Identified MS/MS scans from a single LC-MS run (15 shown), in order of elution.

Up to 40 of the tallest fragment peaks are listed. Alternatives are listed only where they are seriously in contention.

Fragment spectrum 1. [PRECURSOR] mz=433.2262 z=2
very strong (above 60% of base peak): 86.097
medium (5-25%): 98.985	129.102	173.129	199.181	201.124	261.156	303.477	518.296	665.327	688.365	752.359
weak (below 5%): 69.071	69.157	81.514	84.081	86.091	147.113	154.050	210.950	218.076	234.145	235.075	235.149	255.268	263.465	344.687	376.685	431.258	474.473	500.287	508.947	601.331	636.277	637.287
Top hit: ISM[+15.9949]SGLNK
Chance of being right: 0.99
Lower-ranked matches: -
Ion assignments: 84.081 = immonium K-NH3, 86.097 = immonium L/I, 129.102 = y1-H2O+, 147.113 = y1+, 173.129 = a2+, 201.124 = b2+, 235.075 = internal SM[+15.9949], 261.156 = y2+, 344.687 = y7-CH4SO++, 376.685 = y7++, 431.258 = y4+, 500.287 = y5-H2O+, 518.296 = y5+, 601.331 = y6-CH4SO+, 665.327 = y6+, 688.365 = y7-CH4SO+, 752.359 = y7+

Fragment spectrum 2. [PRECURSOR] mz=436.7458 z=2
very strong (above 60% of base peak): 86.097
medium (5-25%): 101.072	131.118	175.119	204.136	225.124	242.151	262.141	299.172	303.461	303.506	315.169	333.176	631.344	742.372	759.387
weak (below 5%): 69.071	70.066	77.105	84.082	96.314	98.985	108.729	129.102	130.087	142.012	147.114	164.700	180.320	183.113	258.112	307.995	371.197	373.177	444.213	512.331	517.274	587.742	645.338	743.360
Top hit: IQGIQEGK
Chance of being right: 0.99
Lower-ranked matches: -
Ion assignments: 84.082 = immonium K-NH3, 86.097 = immonium L/I, 101.072 = immonium Q, 129.102 = y1-H2O+, 130.087 = y1-NH3+, 147.114 = y1+, 204.136 = y2+, 225.124 = b2-NH3+, 242.151 = b2+, 299.172 = b3+, 315.169 = y3-H2O+, 333.176 = y3+, 371.197 = y7-H2O++, 444.213 = y4-NH3+, 631.344 = y6+, 742.372 = y7-NH3+, 759.387 = y7+

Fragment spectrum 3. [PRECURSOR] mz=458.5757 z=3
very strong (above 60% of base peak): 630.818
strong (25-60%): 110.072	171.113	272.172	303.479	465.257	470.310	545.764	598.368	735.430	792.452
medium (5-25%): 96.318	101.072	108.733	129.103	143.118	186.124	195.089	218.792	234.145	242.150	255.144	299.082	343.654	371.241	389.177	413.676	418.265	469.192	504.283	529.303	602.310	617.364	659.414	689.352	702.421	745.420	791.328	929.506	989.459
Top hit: IGLC[+58.0055]HGHQVVPR
Chance of being right: 0.90
Lower-ranked matches: -
Ion assignments: 101.072 = immonium Q, 110.072 = immonium H, 143.118 = a2+, 171.113 = b2+, 186.124 = y3++, 195.089 = internal HG, 255.144 = y2-NH3+, 272.172 = y2+, 299.082 = internal C[+58.0055]H, 371.241 = y3+, 465.257 = y8++, 470.310 = y4+, 545.764 = y9++, 598.368 = y5+, 602.310 = y10++, 630.818 = y11++, 735.430 = y6+, 792.452 = y7+, 929.506 = y8+

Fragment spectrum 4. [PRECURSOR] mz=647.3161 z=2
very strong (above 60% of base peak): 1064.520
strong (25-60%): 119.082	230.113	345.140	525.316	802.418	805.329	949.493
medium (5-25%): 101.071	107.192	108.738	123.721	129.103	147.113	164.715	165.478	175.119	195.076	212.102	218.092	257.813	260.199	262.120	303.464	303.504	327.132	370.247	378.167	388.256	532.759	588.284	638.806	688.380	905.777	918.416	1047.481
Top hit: TQDFNYHQLK
Chance of being right: 0.99
Lower-ranked matches: -
Ion assignments: 101.071 = immonium Q, 129.103 = y1-H2O+, 147.113 = y1+, 212.102 = b2-H2O+, 230.113 = b2+, 260.199 = y2+, 262.120 = internal FN, 327.132 = b3-H2O+, 345.140 = b3+, 370.247 = y3-H2O+, 388.256 = y3+, 525.316 = y4+, 532.759 = y8++, 588.284 = y9-NH3++, 638.806 = prec-NH3++, 688.380 = y5+, 802.418 = y6+, 949.493 = y7+, 1047.481 = y8-NH3+, 1064.520 = y8+

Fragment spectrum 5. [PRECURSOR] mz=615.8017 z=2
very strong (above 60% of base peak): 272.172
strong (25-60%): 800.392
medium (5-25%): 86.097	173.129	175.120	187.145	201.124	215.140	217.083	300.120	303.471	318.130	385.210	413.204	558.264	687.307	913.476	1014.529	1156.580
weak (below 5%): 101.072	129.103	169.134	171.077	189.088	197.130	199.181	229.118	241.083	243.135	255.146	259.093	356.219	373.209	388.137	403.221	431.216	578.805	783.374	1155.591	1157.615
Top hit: TDTILENGDPR
Chance of being right: 0.99
Lower-ranked matches: -
Ion assignments: 86.097 = immonium L/I, 175.120 = y1+, 187.145 = internal TI-CO, 189.088 = a2+, 197.130 = internal TI-H2O, 215.140 = internal TI, 217.083 = b2+, 243.135 = internal LE, 255.146 = y2-NH3+, 272.172 = y2+, 300.120 = b3-H2O+, 318.130 = b3+, 356.219 = internal ILE, 403.221 = a4+, 413.204 = b4-H2O+, 431.216 = b4+, 558.264 = y5+, 687.307 = y6+, 800.392 = y7+, 913.476 = y8+, 1014.529 = y9+

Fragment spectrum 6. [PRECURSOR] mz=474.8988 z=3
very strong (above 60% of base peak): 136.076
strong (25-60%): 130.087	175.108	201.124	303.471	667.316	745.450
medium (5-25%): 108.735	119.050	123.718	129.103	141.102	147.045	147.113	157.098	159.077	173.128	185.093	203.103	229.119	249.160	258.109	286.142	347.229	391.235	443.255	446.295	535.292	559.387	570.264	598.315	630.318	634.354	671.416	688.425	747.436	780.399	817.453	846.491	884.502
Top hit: YNNM[+15.9949]HIVGSPFK
Chance of being right: 0.99
Lower-ranked matches: -
Ion assignments: 129.103 = y1-H2O+, 130.087 = y1-NH3+, 136.076 = immonium Y, 147.113 = y1+, 391.235 = y3+, 535.292 = y5+, 598.315 = y11-CH4SO++, 630.318 = y11++, 634.354 = y6+, 747.436 = y7+, 884.502 = y8+
Looks chimeric with: TTGEIVSIK, charge 2, m/z 474.27; its peaks: 203.103 = b2+, 347.229 = y3+, 446.295 = y4+, 559.387 = y5+, 688.425 = y6+, 745.450 = y7+, 846.491 = y8+

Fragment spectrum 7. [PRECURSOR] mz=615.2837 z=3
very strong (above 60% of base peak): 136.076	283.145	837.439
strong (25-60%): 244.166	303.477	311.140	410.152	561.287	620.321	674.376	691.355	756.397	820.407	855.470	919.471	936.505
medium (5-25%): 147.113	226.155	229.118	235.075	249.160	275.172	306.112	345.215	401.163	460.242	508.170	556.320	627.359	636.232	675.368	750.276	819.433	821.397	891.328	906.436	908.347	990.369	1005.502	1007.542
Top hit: M[+15.9949]SASDQNSAVYLTDTPK
Chance of being right: 0.99
Lower-ranked matches: -
Ion assignments: 136.076 = immonium Y, 147.113 = y1+, 226.155 = y2-H2O+, 235.075 = b2+, 244.166 = y2+, 306.112 = b3+, 345.215 = y3+, 460.242 = y4+, 508.170 = b5+, 561.287 = y5+, 636.232 = b6+, 674.376 = y6+, 750.276 = b7+, 819.433 = y7-H2O+, 820.407 = y7-NH3+, 837.439 = y7+, 891.328 = b9-NH3+, 908.347 = b9+, 919.471 = y8-NH3+, 936.505 = y8+, 990.369 = b10-NH3+, 1007.542 = y9+

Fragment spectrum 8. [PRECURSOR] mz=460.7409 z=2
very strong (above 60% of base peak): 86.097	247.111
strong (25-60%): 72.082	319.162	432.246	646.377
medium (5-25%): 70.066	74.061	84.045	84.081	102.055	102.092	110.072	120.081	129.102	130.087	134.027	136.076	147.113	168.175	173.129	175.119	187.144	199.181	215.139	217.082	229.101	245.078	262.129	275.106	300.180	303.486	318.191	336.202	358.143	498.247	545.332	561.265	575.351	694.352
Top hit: C[+58.0055]ITIIGDK
Chance of being right: 0.90
Lower-ranked matches: -
Ion assignments: 74.061 = immonium T, 84.081 = immonium K-NH3, 86.097 = immonium L/I, 129.102 = y1-H2O+, 130.087 = y1-NH3+, 134.027 = a1+, 147.113 = y1+, 187.144 = internal IT-CO, 215.139 = internal IT, 247.111 = a2+, 275.106 = b2+, 319.162 = y3+, 358.143 = b3-H2O+, 432.246 = y4+, 545.332 = y5+, 646.377 = y6+

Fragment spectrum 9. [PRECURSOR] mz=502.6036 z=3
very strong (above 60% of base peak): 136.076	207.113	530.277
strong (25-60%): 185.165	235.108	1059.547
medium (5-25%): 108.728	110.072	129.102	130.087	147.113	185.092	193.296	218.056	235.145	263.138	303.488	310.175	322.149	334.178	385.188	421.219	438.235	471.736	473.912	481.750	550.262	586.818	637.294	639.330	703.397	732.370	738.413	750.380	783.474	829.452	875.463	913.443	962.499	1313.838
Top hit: AYVIPSHVESLYK
Chance of being right: 0.99
Lower-ranked matches: -
Ion assignments: 110.072 = immonium H, 129.102 = y1-H2O+, 130.087 = y1-NH3+, 136.076 = immonium Y, 147.113 = y1+, 185.092 = internal PS, 207.113 = a2+, 235.108 = b2+, 235.145 = internal YV-CO, 263.138 = internal YV, 310.175 = y2+, 322.149 = internal PSH, 334.178 = b3+, 421.219 = internal PSHV, 438.235 = y7++, 481.750 = y8++, 530.277 = y9++, 550.262 = internal PSHVE, 586.818 = y10++, 637.294 = internal PSHVES, 639.330 = y5+, 875.463 = y7+, 962.499 = y8+, 1059.547 = y9+

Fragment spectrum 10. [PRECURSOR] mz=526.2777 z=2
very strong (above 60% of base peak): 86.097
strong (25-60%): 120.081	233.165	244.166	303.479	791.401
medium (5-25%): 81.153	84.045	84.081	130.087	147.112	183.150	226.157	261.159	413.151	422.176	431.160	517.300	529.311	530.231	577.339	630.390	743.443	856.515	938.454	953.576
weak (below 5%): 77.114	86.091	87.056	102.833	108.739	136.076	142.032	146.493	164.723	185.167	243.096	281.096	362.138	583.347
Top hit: IFC[+58.0055]LSSVPK
Chance of being right: 0.90
Lower-ranked matches: -
Ion assignments: 84.081 = immonium K-NH3, 86.097 = immonium L/I, 120.081 = immonium F, 130.087 = y1-NH3+, 147.112 = y1+, 226.157 = y2-H2O+, 233.165 = a2+, 244.166 = y2+, 261.159 = b2+, 362.138 = internal C[+58.0055]LS, 422.176 = b3+, 517.300 = y5+, 630.390 = y6+, 791.401 = y7+, 938.454 = y8+

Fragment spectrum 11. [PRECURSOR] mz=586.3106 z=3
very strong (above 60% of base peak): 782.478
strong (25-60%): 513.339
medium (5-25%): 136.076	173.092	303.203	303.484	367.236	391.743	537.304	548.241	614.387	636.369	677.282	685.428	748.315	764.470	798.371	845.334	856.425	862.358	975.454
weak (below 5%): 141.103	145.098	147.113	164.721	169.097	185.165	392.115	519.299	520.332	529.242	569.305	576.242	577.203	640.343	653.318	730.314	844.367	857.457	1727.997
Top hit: TALDM[+15.9949]EANIPATPLGVK
Chance of being right: 0.99
Lower-ranked matches: -
Ion assignments: 141.103 = internal PA-CO, 145.098 = a2+, 147.113 = y1+, 169.097 = internal PA, 173.092 = b2+, 303.203 = y3+, 367.236 = internal PLGV, 391.743 = y8++, 392.115 = internal DM[+15.9949]E, 513.339 = y5+, 537.304 = internal PATPLG, 548.241 = b5+, 614.387 = y6+, 677.282 = b6+, 685.428 = y7+, 730.314 = b7-H2O+, 748.315 = b7+, 764.470 = y8-H2O+, 782.478 = y8+, 845.334 = b8-NH3+, 862.358 = b8+, 975.454 = b9+

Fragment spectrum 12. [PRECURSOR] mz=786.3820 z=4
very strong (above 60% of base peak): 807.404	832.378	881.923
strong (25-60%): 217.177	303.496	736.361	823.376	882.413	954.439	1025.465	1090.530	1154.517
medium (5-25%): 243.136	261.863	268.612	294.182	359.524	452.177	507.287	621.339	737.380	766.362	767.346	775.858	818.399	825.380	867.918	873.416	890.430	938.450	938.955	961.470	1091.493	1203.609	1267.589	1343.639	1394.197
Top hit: IPLQYYHNNM[+15.9949]TGTNVLLEAM[+15.9949]ADNNVFK
Chance of being right: 0.90
Lower-ranked matches: -
Ion assignments: 243.136 = internal LE, 294.182 = y2+, 507.287 = y4+, 621.339 = y5+, 736.361 = y6+, 766.362 = b13-H2O++, 807.404 = y7+, 823.376 = b14-H2O++, 832.378 = b14++, 867.918 = y16-NH3++, 873.416 = b15-NH3++, 881.923 = b15++, 938.450 = b16++, 938.955 = b16++ isotope, 954.439 = y8+, 961.470 = y9-CH4SO+, 1025.465 = y9+, 1154.517 = y10+, 1267.589 = y11+

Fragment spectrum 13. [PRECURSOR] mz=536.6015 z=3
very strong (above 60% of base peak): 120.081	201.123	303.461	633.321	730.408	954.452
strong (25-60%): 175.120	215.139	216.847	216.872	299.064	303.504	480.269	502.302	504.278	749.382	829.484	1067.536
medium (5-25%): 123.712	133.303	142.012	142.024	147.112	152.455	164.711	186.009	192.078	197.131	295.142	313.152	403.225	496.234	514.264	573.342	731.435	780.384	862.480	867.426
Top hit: DIPNTLSSFEDLTR
Chance of being right: 0.99
Lower-ranked matches: -
Ion assignments: 120.081 = immonium F, 175.120 = y1+, 201.123 = a2+, 295.142 = internal PNT-H2O, 313.152 = internal PNT, 504.278 = y4+, 633.321 = y5+, 780.384 = y6+, 867.426 = y7+, 954.452 = y8+, 1067.536 = y9+

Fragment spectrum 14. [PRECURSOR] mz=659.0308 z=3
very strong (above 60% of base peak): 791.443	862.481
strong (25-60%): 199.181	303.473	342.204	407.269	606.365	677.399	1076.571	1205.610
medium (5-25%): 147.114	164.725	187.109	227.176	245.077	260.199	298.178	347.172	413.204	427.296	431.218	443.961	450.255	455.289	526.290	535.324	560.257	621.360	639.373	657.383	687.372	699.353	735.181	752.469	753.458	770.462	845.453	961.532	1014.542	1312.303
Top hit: LLDITTIEDVANAAQFIK
Chance of being right: 0.99
Lower-ranked matches: -
Ion assignments: 147.114 = y1+, 199.181 = a2+, 227.176 = b2+, 245.077 = internal ED, 260.199 = y2+, 342.204 = b3+, 347.172 = internal AQF, 407.269 = y3+, 427.296 = a4+, 431.218 = internal DITT, 455.289 = b4+, 535.324 = y4+, 606.365 = y5+, 639.373 = b6-H2O+, 657.383 = b6+, 677.399 = y6+, 752.469 = b7-H2O+, 770.462 = b7+, 791.443 = y7+, 845.453 = y8-NH3+, 862.481 = y8+, 961.532 = y9+, 1014.542 = b9+, 1076.571 = y10+, 1205.610 = y11+

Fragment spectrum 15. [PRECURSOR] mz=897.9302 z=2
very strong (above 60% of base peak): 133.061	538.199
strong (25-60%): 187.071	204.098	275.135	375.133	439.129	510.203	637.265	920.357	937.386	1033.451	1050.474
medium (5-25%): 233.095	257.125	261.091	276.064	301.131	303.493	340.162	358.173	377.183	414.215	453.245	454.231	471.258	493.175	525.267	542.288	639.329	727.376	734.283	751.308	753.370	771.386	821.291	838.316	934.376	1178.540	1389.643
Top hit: VC[+58.0055]NYVNWIQQTIAAN
Chance of being right: 0.90
Lower-ranked matches: -
Ion assignments: 133.061 = y1+, 187.071 = y2-NH3+, 204.098 = y2+, 233.095 = a2+, 257.125 = y3-H2O+, 261.091 = b2+, 275.135 = y3+, 276.064 = internal C[+58.0055]N, 301.131 = internal NW, 340.162 = internal QQT-H2O, 358.173 = internal QQT, 375.133 = b3+, 377.183 = internal NYV, 414.215 = internal NWI, 439.129 = internal C[+58.0055]NY, 471.258 = y5-H2O+, 510.203 = a4+, 538.199 = b4+, 637.265 = b5+, 727.376 = y7-H2O+, 734.283 = b6-NH3+, 751.308 = b6+, 920.357 = b7-NH3+, 937.386 = b7+, 1033.451 = b8-NH3+, 1050.474 = b8+, 1178.540 = b9+, 1389.643 = b11-H2O+

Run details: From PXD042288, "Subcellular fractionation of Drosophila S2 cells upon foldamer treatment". The sample comes from Drosophila melanogaster. The study examines how synthetic foldamers that mimic double-stranded DNA affect the chromatin-bound proteome, with a focus on interference with the origin recognition complex. Drosophila cells were grown with 10 µM foldamer or without foldamer for 48 h, then separated into subcellular fractions for proteomic comparison. Sample details: material: cultured cells; medium: Schneider's Drosophila medium; time: 48 h. The protease here was trypsin. The instrument in this experiment was Q Exactive HF; ions were fragmented by HCD.